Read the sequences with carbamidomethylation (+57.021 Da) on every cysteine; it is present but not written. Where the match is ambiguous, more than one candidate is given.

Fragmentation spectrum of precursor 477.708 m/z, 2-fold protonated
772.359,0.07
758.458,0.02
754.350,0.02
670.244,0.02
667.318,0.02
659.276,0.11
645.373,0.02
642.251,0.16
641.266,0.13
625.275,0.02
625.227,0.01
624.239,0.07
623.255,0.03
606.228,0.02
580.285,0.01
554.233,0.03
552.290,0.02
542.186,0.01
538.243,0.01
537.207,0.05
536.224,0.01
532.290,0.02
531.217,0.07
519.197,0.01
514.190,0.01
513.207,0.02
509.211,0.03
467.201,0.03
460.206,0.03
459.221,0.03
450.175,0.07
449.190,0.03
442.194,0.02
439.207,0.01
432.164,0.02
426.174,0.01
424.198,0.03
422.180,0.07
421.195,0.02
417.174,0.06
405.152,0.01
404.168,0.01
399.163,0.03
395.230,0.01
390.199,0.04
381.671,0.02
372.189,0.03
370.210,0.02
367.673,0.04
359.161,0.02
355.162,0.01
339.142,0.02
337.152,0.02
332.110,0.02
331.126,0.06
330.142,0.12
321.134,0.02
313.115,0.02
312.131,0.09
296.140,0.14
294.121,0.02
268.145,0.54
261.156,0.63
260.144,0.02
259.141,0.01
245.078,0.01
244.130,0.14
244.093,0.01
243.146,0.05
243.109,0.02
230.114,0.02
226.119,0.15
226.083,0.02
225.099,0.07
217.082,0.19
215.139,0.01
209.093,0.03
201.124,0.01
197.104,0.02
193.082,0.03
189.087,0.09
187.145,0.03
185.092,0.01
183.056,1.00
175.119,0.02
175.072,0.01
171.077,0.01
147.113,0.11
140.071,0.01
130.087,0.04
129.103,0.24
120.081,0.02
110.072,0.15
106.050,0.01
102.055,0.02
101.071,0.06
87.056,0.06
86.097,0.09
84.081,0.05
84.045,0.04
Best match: [Acetyl]-SSFNESNK
Certainty: more likely than not, 80%
Also possible: [Acetyl]-SSFNSENK [less likely, 10%]
The order of two neighbouring residues is in doubt.
Precursor neutral mass: 953.401 Da
Peak labels for the leading candidate: 147.113 is y1, 261.156 is y2, 296.140 is y5++, 217.082 is b2, 129.103 is y1-H2O, 130.087 is y1-NH3, 243.146 is y2-H2O, 244.130 is y2-NH3, 459.221 is y4-H2O, 460.206 is y4-NH3, 230.114 is y4-H2O++, 102.055 is a1, 189.087 is a2, 313.115 is int(NES-H2O), 331.126 is int(NES), 84.045 is immonium E-H2O, 84.081 is immonium K-NH3, 87.056 is immonium N, 120.081 is immonium F

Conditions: The analysed material came from Borreliella burgdorferi. Experimental condition: run type: fraction series; strain: B31-5A4; extract: total proteome, high pH reversed-phase fractionation; fraction: fraction 11.